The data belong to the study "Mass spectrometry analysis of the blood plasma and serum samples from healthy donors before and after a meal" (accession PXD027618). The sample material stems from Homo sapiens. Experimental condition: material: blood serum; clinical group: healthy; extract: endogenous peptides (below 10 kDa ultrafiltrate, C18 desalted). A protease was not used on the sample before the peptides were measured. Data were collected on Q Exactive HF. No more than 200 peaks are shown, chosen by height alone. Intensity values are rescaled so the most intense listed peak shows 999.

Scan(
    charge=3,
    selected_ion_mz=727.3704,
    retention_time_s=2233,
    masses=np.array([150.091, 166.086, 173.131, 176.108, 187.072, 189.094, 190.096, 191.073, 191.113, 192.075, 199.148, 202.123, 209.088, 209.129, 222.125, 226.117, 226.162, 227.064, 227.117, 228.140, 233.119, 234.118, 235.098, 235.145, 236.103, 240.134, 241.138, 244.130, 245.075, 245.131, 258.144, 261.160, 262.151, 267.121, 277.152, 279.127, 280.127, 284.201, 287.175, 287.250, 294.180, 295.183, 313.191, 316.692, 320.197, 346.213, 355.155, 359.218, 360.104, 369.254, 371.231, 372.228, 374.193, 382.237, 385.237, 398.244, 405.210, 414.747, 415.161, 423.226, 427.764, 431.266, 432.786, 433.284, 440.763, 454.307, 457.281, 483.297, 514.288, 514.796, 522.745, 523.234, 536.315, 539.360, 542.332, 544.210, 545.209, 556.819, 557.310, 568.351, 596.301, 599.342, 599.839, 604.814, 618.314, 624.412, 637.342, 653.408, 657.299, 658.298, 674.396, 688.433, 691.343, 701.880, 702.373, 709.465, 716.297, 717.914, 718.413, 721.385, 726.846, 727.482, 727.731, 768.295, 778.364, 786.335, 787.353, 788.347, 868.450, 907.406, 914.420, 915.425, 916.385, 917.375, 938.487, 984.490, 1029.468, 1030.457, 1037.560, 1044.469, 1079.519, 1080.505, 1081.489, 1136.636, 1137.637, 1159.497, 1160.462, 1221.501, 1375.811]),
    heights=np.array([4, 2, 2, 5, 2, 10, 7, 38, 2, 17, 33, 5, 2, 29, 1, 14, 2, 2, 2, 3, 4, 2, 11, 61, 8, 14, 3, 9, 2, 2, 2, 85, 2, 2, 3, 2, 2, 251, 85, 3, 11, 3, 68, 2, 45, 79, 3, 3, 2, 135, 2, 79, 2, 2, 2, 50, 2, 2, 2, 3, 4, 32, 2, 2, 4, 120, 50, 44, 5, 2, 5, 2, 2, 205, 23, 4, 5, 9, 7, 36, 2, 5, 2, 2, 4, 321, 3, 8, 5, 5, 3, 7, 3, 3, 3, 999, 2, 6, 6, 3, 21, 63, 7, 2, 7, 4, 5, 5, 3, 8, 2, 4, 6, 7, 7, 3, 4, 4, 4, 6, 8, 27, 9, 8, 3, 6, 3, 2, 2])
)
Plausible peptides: {"VIDLRPEDVVHESGSLGDRS": "60%", "other": "40%"}
Neutral mass: 2179.089 Da
Fragment matches: 189.094 y3^2 | 907.406 y9 | 1136.636 b10 | 778.364 y8 | 938.487 b8 | 1044.469 y10 | 522.745 y10^2 | 618.314 y17^3 | 1037.560 b9 | 1137.637 b10 iso1 | 984.490 y18^2 | 691.343 y7 | 701.880 b12^2 | 637.342 b11^2 | 209.088 y4-NH3^2 | 262.151 y2